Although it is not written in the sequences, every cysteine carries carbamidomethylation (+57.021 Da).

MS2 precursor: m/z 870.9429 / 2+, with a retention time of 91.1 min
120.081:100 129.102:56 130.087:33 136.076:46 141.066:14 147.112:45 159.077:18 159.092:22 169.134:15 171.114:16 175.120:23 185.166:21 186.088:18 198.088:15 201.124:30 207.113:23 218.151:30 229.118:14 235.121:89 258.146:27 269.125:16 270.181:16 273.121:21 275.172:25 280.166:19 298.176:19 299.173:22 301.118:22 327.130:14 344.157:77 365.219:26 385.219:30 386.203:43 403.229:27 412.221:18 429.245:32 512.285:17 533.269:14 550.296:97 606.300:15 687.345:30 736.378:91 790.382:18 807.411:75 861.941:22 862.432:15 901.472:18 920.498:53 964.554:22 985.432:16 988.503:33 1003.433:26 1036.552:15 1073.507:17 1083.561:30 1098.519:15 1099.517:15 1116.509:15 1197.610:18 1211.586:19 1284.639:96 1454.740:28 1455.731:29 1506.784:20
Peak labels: 147.112 y1 | 275.172 y2 | 403.229 y3 | 550.296 y4 | 736.378 y5 | 807.411 y6 | 920.498 y7 | 1083.561 y8 | 1197.610 y9 | 1284.639 y10 | 1454.740 y12 | 159.077 b2 | 344.157 b4 | 129.102 y1-H2O | 130.087 y1-NH3 | 258.146 y2-NH3 | 385.219 y3-H2O | 386.203 y3-NH3 | 533.269 y4-NH3 | 790.382 y6-NH3 | 141.066 b2-H2O | 269.125 b3-H2O | 327.130 b4-NH3 | 861.941 parent-H2O++ | 862.432 parent-NH3++ | 171.114 GI internal | 186.088 QG internal | 201.124 IS internal | 273.121 SQG internal | 299.173 QGI internal | 120.081 immonium F | 136.076 immonium Y | 159.092 immonium W | 1455.731 y12 isotope
Best match: ASQGISNYLAWFQQK (0.99)
Modifications: none; Source protein: Immunoglobulin kappa variable 1-16 (IGKV1-16, P04430); Protein's organism: Homo sapiens

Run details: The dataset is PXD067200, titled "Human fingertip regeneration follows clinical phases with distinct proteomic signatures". Sample from Homo sapiens. The sample: material: wound fluid; clinical group: fingertip amputation wound; treatment: silicone finger cap. For digestion, trypsin was used. Instrument = Q Exactive HF.